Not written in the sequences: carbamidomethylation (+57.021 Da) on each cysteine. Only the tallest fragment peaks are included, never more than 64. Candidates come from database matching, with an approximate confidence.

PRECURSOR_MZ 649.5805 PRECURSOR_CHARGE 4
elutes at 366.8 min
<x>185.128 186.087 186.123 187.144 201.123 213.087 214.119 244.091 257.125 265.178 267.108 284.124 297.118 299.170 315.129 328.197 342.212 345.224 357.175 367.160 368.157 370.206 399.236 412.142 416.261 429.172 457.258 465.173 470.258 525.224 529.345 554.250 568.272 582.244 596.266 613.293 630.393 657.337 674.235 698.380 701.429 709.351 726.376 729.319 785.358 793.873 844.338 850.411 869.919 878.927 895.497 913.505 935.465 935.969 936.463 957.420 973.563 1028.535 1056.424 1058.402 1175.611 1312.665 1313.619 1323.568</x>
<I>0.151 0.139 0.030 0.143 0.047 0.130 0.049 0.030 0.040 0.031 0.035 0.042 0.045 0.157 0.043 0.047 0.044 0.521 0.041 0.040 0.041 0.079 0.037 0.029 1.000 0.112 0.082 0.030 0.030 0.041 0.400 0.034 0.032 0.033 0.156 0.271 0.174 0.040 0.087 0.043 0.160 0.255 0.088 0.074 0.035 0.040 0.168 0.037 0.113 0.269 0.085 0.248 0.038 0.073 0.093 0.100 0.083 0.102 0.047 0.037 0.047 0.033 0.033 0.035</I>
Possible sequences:
* LANAGADIIGINCHFDPDATLAGIR: 0.99
Modifications: only the fixed ones | Monoisotopic mass: 2594.2911 Da | Backbone bonds with an ion: 17 of 24 | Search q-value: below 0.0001 | Source protein: Hcy-binding domain-containing protein (TRIADDRAFT_63716, B3RR62) | Residues: 245-269
Annotated peaks:
  185.128 b2
  186.087 int. AN
  213.087 int. DP
  244.091 int. GAD
  257.125 int. ANA
  265.178 y5++
  284.124 int. PDA
  299.170 b3
  315.129 int. AGAD
  328.197 y3-NH3
  342.212 y7-H2O++
  345.224 y3
  357.175 int. GADI
  370.206 b4
  399.236 y4-NH3
  412.142 int. NCH
  416.261 y4
  457.258 y9++
  525.224 int. INCH
  529.345 y5
  596.266 b7-NH3
  613.293 b7
  630.393 y6
  698.380 a8
  701.429 y7
  709.351 b8-NH3
  726.376 b8
  785.358 y14-NH3++
  793.873 y14++
  850.411 y15++
  869.919 y16-H2O++
  878.927 y16++
  895.497 y9-H2O
  913.505 y9
  935.465 y17++
  935.969 y17++ 13C
  936.463 y17++ 13C2
  1028.535 y10
  1175.611 y11
  1312.665 y12

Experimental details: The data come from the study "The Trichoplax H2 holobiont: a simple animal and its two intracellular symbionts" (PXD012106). Organism(s): Trichoplax sp. H2. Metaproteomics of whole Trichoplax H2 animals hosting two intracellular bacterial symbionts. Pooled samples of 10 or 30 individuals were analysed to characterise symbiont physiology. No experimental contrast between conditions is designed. Experimental condition: material: whole animals. The digestion used trypsin. Instrument: Q Exactive, HCD.